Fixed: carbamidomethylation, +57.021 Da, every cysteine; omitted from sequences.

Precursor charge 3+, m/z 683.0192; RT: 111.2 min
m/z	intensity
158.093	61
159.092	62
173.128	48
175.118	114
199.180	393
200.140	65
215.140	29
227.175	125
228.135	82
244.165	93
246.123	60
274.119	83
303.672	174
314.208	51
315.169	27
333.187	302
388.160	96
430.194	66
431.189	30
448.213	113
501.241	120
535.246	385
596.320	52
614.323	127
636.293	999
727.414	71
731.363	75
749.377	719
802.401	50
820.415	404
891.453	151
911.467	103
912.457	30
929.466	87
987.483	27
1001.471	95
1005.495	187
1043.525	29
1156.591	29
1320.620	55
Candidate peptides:
1) LISWNIDSLNAALTSDSAR (prob. 99%)
Modifications: none
Theoretical neutral mass: 2046.0382 Da
Matched intensity: 91%
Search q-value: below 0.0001
Observed mass: 2046.036 Da
Assigned peaks:
158.093 y1-NH3
159.092 imm. W
175.118 y1
199.180 a2
200.140 internal NI-CO
215.140 internal LT
227.175 b2
228.135 internal NI
246.123 internal SW-CO
274.119 internal SW
314.208 b3
333.187 y3
388.160 internal SWN
430.194 internal NIDS
431.189 y4-NH3
448.213 y4
501.241 internal ISWN
535.246 y5
596.320 b5-H2O
614.323 b5
636.293 y6
727.414 b6
731.363 y7-H2O
749.377 y7
802.401 y8-H2O
820.415 y8
891.453 y9
911.467 b8-H2O
929.466 b8
987.483 y10-H2O
1005.495 y10
1156.591 b10

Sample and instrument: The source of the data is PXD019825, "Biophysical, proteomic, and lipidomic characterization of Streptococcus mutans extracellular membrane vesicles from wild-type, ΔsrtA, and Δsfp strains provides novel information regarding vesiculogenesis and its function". The origin of the sample is Streptococcus mutans serotype C. Sample conditions: material: cytoplasmic membrane; medium: Terleckyj defined medium; genotype: wild type. The sample was digested using trypsin. Note that the instrument was Q Exactive HF.